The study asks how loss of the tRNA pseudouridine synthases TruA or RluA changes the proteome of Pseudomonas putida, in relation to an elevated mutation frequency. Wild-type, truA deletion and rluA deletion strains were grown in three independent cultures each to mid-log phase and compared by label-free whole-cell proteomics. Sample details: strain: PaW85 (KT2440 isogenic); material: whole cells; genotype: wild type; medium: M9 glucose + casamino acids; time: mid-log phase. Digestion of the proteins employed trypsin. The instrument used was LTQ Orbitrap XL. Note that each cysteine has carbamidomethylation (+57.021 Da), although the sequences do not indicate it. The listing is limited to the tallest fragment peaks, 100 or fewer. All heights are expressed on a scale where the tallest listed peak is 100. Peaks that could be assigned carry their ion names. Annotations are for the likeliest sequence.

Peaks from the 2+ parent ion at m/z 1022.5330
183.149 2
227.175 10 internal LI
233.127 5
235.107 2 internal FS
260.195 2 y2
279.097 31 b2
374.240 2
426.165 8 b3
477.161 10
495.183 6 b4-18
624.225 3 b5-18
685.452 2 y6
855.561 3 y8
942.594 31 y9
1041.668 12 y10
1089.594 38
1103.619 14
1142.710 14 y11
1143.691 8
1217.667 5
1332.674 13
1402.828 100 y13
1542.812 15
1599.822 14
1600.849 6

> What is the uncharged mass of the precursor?
Take the m/z, subtract 1.00728, multiply what remains by 2, and you get 2043.051 Da.

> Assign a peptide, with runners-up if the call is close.
YDFSEPYTVSGIQALILK
P(correct): 99%